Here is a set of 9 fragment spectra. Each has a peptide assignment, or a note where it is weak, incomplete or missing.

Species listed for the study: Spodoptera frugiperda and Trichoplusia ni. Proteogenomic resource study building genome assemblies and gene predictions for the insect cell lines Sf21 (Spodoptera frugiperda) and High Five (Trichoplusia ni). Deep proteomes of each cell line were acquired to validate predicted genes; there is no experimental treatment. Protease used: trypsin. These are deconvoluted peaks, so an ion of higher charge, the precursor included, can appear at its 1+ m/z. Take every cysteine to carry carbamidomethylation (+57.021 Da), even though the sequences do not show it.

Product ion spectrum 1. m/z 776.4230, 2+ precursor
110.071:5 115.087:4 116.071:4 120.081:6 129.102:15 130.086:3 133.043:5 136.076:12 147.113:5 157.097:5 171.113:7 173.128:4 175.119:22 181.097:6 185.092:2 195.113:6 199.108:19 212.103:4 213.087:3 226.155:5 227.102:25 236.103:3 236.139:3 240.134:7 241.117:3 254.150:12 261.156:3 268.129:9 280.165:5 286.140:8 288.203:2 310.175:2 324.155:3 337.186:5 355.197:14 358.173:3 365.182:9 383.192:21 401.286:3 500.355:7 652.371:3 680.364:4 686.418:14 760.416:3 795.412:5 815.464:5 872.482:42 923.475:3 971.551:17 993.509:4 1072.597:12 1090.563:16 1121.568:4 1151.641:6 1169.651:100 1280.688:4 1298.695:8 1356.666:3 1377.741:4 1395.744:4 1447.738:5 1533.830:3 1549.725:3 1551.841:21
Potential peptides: {"K[Formyl]PEPTVGEGEVLIR": "65%", "[Formyl]-KPEPTVGEGEVLIR": "25%"}
Localization is not certain.
Precursor neutral mass: 1550.831 Da
Fragment ions (best match):
m/z 175.119: y1
m/z 288.203: y2
m/z 401.286: y3
m/z 500.355: y4
m/z 686.418: y6
m/z 815.464: y7
m/z 872.482: y8
m/z 971.551: y9
m/z 1072.597: y10
m/z 1169.651: y11
m/z 1298.695: y12
m/z 1395.744: y13
m/z 254.150: b2
m/z 383.192: b3
m/z 680.364: b6
m/z 1151.641: y11-H2O
m/z 1280.688: y12-H2O
m/z 236.139: b2-H2O
m/z 365.182: b3-H2O
m/z 129.102: a1
m/z 226.155: a2
m/z 355.197: a3
m/z 1551.841: p
m/z 157.097: internal VG
m/z 171.113: internal PT-CO
m/z 181.097: internal PT-H2O
m/z 199.108: internal PT
m/z 227.102: internal PE
m/z 268.129: internal VGE-H2O
m/z 286.140: internal VGE
m/z 324.155: internal PEP

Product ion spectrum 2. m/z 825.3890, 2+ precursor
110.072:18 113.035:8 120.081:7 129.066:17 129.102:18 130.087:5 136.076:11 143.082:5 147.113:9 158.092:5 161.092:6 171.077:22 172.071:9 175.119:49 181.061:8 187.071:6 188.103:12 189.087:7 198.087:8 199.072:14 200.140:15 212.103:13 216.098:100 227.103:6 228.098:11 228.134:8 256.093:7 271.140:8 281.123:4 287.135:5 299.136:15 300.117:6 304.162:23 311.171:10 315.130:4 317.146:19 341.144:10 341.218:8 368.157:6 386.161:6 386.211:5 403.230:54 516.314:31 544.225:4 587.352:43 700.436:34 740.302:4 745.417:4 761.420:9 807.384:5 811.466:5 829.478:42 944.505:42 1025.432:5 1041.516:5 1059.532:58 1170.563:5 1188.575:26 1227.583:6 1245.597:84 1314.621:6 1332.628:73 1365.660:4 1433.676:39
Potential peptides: {"TNTSGEDDELAIVER with an M+1 precursor": "99%"}
Bonds covered: 13 of 14; Precursor neutral mass: 1648.763 Da (M+1 peak)
Fragment ions:
m/z 175.119: y1
m/z 304.162: y2
m/z 403.230: y3
m/z 516.314: y4
m/z 587.352: y5
m/z 700.436: y6
m/z 829.478: y7
m/z 944.505: y8
m/z 1059.532: y9
m/z 1188.575: y10
m/z 1245.597: y11
m/z 1332.628: y12
m/z 1433.676: y13
m/z 216.098: b2
m/z 317.146: b3
m/z 158.092: y1-NH3
m/z 287.135: y2-NH3
m/z 811.466: y7-H2O
m/z 1041.516: y9-H2O
m/z 1170.563: y10-H2O
m/z 1227.583: y11-H2O
m/z 1314.621: y12-H2O
m/z 198.087: b2-H2O
m/z 199.072: b2-NH3
m/z 299.136: b3-H2O
m/z 300.117: b3-NH3
m/z 188.103: a2
m/z 161.092: internal TS-CO
m/z 171.077: internal TS-H2O
m/z 187.071: internal GE
m/z 189.087: internal TS

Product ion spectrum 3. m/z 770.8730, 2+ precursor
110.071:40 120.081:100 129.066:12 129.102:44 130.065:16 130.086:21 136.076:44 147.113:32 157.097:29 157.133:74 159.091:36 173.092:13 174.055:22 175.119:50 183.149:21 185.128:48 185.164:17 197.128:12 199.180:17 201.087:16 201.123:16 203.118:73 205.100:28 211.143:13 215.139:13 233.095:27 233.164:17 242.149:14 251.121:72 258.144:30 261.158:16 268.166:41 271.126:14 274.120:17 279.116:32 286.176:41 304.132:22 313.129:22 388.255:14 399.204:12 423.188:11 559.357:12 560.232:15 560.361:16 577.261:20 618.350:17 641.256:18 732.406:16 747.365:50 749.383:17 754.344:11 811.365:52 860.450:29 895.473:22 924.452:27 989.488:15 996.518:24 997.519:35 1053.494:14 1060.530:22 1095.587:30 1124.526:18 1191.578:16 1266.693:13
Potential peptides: {"AITMAEIGIW[Dioxidation]M[Oxidation]EK": "90%"}
Bonds covered: 10 of 12; Precursor neutral mass: 1539.731 Da
Fragment ions:
m/z 147.113: y1
m/z 423.188: y3
m/z 641.256: y4
m/z 754.344: y5
m/z 811.365: y6
m/z 924.452: y7
m/z 1053.494: y8
m/z 1124.526: y9
m/z 185.128: b2
m/z 286.176: b3
m/z 129.102: y1-H2O
m/z 130.086: y1-NH3
m/z 258.144: y2-H2O
m/z 577.261: y4-CH4SO
m/z 747.365: y6-CH4SO
m/z 860.450: y7-CH4SO
m/z 989.488: y8-CH4SO
m/z 1060.530: y9-CH4SO
m/z 268.166: b3-H2O
m/z 399.204: b4-H2O
m/z 157.133: a2
m/z 304.132: internal TMA
m/z 159.091: Imm-W

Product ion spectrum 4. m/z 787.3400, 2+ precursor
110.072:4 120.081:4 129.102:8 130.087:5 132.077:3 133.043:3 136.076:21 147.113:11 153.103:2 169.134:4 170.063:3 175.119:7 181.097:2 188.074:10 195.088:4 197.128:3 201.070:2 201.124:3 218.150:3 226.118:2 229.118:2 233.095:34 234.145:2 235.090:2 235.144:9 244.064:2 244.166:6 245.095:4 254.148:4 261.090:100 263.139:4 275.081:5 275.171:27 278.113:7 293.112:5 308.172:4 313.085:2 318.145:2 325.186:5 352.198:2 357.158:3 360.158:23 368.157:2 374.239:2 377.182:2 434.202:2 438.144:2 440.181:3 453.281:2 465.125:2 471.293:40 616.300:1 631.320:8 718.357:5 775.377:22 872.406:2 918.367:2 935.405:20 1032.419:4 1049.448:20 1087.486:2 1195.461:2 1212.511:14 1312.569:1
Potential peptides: {"MEVYNCGSCPVGAK with an M+2 precursor": "99%"}
Bonds covered: 12 of 13; Precursor neutral mass: 1572.665 Da (M+2 peak)
Fragment ions:
m/z 147.113: y1
m/z 218.150: y2
m/z 275.171: y3
m/z 374.239: y4
m/z 471.293: y5
m/z 631.320: y6
m/z 718.357: y7
m/z 775.377: y8
m/z 935.405: y9
m/z 1049.448: y10
m/z 1212.511: y11
m/z 261.090: b2
m/z 360.158: b3
m/z 129.102: y1-H2O
m/z 130.087: y1-NH3
m/z 201.124: y2-NH3
m/z 1032.419: y10-NH3
m/z 233.095: a2
m/z 169.134: internal PV-CO
m/z 197.128: internal PV
m/z 229.118: internal EV
m/z 235.144: internal VY-CO
m/z 254.148: internal PVG
m/z 263.139: internal VY
m/z 275.081: internal NC
m/z 278.113: internal YN
m/z 325.186: internal PVGA
m/z 357.158: internal CPV
m/z 377.182: internal VYN
m/z 438.144: internal YNC
m/z 465.125: internal CGSC
m/z 133.043: Imm-C(cam)
m/z 136.076: Imm-Y

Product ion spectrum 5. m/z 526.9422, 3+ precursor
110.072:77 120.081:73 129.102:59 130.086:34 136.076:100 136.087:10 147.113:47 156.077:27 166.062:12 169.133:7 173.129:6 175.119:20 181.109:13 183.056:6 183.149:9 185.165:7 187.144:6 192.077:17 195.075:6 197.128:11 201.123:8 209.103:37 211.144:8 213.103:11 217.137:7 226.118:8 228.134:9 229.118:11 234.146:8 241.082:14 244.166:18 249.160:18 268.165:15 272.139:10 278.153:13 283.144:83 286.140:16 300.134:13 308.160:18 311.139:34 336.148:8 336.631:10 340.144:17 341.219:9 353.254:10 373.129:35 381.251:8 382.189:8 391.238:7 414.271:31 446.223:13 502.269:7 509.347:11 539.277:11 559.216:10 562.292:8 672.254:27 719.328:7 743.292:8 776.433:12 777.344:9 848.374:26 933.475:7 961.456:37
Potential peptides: {"AHMIHEELVQLMK": "99%"}
Bonds covered: 8 of 12; Precursor neutral mass: 1577.805 Da; Peptide ends: one end was not made by the enzyme
Fragment ions:
m/z 147.113: y1
m/z 278.153: y2
m/z 391.238: y3
m/z 209.103: b2
m/z 340.144: b3
m/z 719.328: b6
m/z 848.374: b7
m/z 961.456: b8
m/z 129.102: y1-H2O
m/z 130.086: y1-NH3
m/z 502.269: y4-NH3
m/z 181.109: a2
m/z 341.219: internal LVQ
m/z 382.189: internal HMI
m/z 110.072: Imm-H

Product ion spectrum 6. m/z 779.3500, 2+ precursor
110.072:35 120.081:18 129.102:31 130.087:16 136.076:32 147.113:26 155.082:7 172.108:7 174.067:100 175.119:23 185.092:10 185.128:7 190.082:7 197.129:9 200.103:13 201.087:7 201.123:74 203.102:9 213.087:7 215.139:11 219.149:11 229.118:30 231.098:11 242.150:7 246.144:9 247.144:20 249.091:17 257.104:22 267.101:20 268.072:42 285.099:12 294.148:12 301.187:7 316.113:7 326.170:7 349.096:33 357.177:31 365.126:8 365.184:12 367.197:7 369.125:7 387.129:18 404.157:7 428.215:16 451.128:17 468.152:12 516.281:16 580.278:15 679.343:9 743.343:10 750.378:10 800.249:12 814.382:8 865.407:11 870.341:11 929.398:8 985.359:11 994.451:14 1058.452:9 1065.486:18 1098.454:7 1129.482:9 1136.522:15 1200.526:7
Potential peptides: {"DLQAAEDAYSQAM[Oxidation]K with an M+1 precursor": "99%"}
Bonds covered: 11 of 13; Precursor neutral mass: 1556.685 Da (M+1 peak)
Fragment ions:
m/z 147.113: y1
m/z 294.148: y2
m/z 365.184: y3
m/z 580.278: y5
m/z 743.343: y6
m/z 814.382: y7
m/z 929.398: y8
m/z 1058.452: y9
m/z 1129.482: y10
m/z 1200.526: y11
m/z 229.118: b2
m/z 357.177: b3
m/z 428.215: b4
m/z 129.102: y1-H2O
m/z 130.087: y1-NH3
m/z 301.187: y3-CH4SO
m/z 516.281: y5-CH4SO
m/z 679.343: y6-CH4SO
m/z 750.378: y7-CH4SO
m/z 865.407: y8-CH4SO
m/z 994.451: y9-CH4SO
m/z 1065.486: y10-CH4SO
m/z 1136.522: y11-CH4SO
m/z 201.123: a2
m/z 316.113: internal AED
m/z 136.076: Imm-Y

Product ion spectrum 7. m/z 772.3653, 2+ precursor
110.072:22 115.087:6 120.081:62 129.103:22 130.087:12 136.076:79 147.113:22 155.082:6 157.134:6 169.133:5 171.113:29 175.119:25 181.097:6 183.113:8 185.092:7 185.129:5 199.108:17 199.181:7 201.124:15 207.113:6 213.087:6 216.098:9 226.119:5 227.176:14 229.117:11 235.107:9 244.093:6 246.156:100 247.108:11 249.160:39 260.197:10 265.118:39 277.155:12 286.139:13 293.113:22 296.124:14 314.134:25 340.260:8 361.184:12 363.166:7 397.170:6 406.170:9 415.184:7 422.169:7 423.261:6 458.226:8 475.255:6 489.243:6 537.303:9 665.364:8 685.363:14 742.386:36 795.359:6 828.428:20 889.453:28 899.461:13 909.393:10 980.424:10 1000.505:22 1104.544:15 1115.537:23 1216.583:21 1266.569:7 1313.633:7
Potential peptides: {"EYFSQFGPVQN[Deamidated]AR": "99%"}
Bonds covered: 9 of 12; Precursor neutral mass: 1542.716 Da
Fragment ions:
m/z 175.119: y1
m/z 246.156: y2
m/z 361.184: y3
m/z 489.243: y4
m/z 685.363: y6
m/z 742.386: y7
m/z 889.453: y8
m/z 1104.544: y10
m/z 293.113: b2
m/z 422.169: b3-H2O
m/z 265.118: a2
m/z 155.082: internal GP
m/z 207.113: internal FS-CO
m/z 216.098: internal SQ
m/z 235.107: internal FS
m/z 244.093: internal QN[Deamidated]
m/z 363.166: internal FSQ
m/z 120.081: Imm-F
m/z 136.076: Imm-Y

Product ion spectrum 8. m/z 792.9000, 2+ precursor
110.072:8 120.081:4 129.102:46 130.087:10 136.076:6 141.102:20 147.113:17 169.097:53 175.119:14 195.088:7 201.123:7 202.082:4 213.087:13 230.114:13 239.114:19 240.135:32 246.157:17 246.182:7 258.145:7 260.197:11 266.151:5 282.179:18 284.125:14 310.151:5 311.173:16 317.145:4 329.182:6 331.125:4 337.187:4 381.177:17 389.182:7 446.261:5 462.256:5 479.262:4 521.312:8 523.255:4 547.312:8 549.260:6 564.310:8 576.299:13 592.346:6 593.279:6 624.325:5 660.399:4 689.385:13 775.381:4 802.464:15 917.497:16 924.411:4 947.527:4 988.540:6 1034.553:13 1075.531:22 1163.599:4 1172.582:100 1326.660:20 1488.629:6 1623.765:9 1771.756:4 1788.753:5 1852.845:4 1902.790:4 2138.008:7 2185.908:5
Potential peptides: {"KEYESGVMLTGELK with an M+1 precursor": "90%"}
Bonds covered: 9 of 13; Precursor neutral mass: 1583.785 Da (M+1 peak)
Fragment ions:
m/z 147.113: y1
m/z 260.197: y2
m/z 446.261: y4
m/z 547.312: y5
m/z 660.399: y6
m/z 947.527: y9
m/z 1034.553: y10
m/z 1163.599: y11
m/z 1326.660: y12
m/z 258.145: b2
m/z 924.411: b8
m/z 129.102: y1-H2O
m/z 130.087: y1-NH3
m/z 240.135: b2-H2O
m/z 136.076: Imm-Y

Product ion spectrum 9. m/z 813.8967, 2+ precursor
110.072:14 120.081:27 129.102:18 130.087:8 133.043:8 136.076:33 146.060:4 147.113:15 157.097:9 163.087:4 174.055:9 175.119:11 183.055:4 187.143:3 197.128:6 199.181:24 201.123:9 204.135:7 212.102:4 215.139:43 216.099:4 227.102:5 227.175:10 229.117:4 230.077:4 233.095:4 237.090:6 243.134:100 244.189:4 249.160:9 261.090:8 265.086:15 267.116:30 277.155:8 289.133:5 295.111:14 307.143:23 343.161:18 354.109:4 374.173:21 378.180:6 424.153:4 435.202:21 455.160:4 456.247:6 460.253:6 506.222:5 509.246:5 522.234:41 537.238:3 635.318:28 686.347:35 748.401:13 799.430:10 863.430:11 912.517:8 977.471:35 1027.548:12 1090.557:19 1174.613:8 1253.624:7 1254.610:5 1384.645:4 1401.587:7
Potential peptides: {"LEMYINDILSGACK": "99%"}
Bonds covered: 12 of 13; Precursor neutral mass: 1625.779 Da
Fragment ions:
m/z 147.113: y1
m/z 307.143: y2
m/z 378.180: y3
m/z 435.202: y4
m/z 522.234: y5
m/z 635.318: y6
m/z 748.401: y7
m/z 863.430: y8
m/z 977.471: y9
m/z 1090.557: y10
m/z 1253.624: y11
m/z 243.134: b2
m/z 374.173: b3
m/z 537.238: b4
m/z 129.102: y1-H2O
m/z 130.087: y1-NH3
m/z 289.133: y2-H2O
m/z 215.139: a2
m/z 509.246: a4
m/z 199.181: internal IL-CO
m/z 201.123: internal LS
m/z 216.099: internal SGA
m/z 227.175: internal IL
m/z 229.117: internal DI
m/z 230.077: internal ND
m/z 233.095: internal EM-CO
m/z 249.160: internal YI-CO
m/z 261.090: internal EM
m/z 267.116: internal MY-CO
m/z 277.155: internal YI
m/z 295.111: internal MY
m/z 343.161: internal IND
m/z 424.153: internal EMY
m/z 456.247: internal INDI
m/z 506.222: internal YIND
m/z 133.043: Imm-C(cam)
m/z 136.076: Imm-Y